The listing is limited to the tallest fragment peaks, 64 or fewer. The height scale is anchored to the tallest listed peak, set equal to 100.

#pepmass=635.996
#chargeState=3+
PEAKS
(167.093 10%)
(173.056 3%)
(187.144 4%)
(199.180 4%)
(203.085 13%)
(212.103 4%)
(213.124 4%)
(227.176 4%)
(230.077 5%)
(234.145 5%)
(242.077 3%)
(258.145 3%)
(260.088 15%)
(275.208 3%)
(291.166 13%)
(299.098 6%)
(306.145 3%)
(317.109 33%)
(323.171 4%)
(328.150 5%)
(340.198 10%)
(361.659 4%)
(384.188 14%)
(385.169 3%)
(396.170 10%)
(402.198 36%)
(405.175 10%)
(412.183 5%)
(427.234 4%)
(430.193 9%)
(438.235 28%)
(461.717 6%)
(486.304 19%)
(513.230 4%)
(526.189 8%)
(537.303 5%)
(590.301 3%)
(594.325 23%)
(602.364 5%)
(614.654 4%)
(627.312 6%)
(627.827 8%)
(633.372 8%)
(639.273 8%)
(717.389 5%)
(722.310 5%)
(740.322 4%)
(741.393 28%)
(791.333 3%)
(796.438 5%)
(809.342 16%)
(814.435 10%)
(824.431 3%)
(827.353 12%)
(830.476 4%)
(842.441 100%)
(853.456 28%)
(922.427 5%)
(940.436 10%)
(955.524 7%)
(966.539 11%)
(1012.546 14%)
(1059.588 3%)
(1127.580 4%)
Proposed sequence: H[Carbamidomethyl]SDELTSLLGYFPNKK (doubtful, 35%); alternatively [Carbamidomethyl]-HSDELTSLLGYFPNKK (doubtful, 20%); alternatively HSDE[Carbamidomethyl]LTSLLGYFPNKK (doubtful, 10%); alternatively HSD[Carbamidomethyl]ELTSLLGYFPNKK (doubtful, 5%); alternatively something else (doubtful, 30%)
The fragments leave the site open.
Observed mass: 1904.966 Da
Annotated peaks, taking the likeliest candidate:
853.456 → y7
486.304 → y4
809.342 → b7-H2O
827.353 → b7
966.539 → y8
940.436 → b8
340.198 → int PNK
167.093 → a1
405.175 → b7-H2O^2
633.372 → y5
526.189 → b4
639.273 → b5
461.717 → b8-H2O^2
922.427 → b8-H2O
722.310 → b6-H2O
796.438 → y6
361.659 → b6-H2O^2
740.322 → b6
427.234 → y7^2
275.208 → y2

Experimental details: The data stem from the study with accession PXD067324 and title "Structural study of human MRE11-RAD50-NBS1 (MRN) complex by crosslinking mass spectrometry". The sample was obtained from Homo sapiens. Conditions of this sample: material: purified recombinant MRN complex with ATM and DNA; strain: Expi293F (expression host); treatment: BS3 crosslinking with 80 bp dsDNA, ATP and ATM; extract: in-gel trypsin digest. Proteins were proteolysed with trypsin. The peptides were measured on Orbitrap Exploris 480. Fragments with a clear isotope pattern were recalculated as singly charged ions.